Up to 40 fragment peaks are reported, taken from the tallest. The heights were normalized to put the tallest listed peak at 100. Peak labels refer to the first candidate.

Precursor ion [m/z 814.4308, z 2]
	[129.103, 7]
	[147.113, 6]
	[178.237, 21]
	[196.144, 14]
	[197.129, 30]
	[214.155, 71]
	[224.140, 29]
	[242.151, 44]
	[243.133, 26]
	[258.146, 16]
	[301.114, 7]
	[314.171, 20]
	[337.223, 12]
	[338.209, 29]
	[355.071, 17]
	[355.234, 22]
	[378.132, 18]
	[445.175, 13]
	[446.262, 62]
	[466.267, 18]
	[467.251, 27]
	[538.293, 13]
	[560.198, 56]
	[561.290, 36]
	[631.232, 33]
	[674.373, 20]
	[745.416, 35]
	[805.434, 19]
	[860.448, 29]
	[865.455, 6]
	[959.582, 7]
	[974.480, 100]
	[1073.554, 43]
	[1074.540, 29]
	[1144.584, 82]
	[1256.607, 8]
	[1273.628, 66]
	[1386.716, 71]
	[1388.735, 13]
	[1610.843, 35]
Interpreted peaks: 129.103 (y1-H2O) | 147.113 (y1) | 214.155 (a2) | 224.140 (b2-H2O) | 242.151 (b2) | 243.133 (int LE) | 258.146 (y2-H2O) | 301.114 (int NDA) | 314.171 (int LEA) | 337.223 (b3-H2O) | 338.209 (b3-NH3) | 355.234 (b3) | 446.262 (y4) | 466.267 (b4-H2O) | 467.251 (b4-NH3) | 538.293 (b5-NH3) | 561.290 (y5) | 674.373 (y6) | 745.416 (y7) | 805.434 (precursor-H2O++) | 860.448 (y8) | 865.455 (b8-H2O) | 974.480 (y9) | 1073.554 (y10) | 1144.584 (y11) | 1256.607 (y12-NH3) | 1273.628 (y12) | 1386.716 (y13)
Proposed sequence: QLLEAVNDAIDGLEK (confident, 99%)
Modifications: none | Elemental formula: C70H118N18O26 | Intensity explained: 77% | Cleavages seen: 11 of 14 | Protein match: Uncharacterized protein LOC113508955 (LOC113508955, A0A7E5X420) | Protein's organism: Trichoplusia ni | Neutral mass: 1626.847 Da

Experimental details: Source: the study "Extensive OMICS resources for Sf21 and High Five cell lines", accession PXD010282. Species in the dataset: Spodoptera frugiperda and Trichoplusia ni. Recorded for this sample: strain: High Five; material: cells; extract: tryptic peptides, high pH reversed-phase prefractionated; method: MaxQuant Andromeda peak list, HCD FTMS. Proteolysis was carried out with trypsin. Peaks come from MaxQuant's processed lists, in which most multiply charged fragments are given as 1+.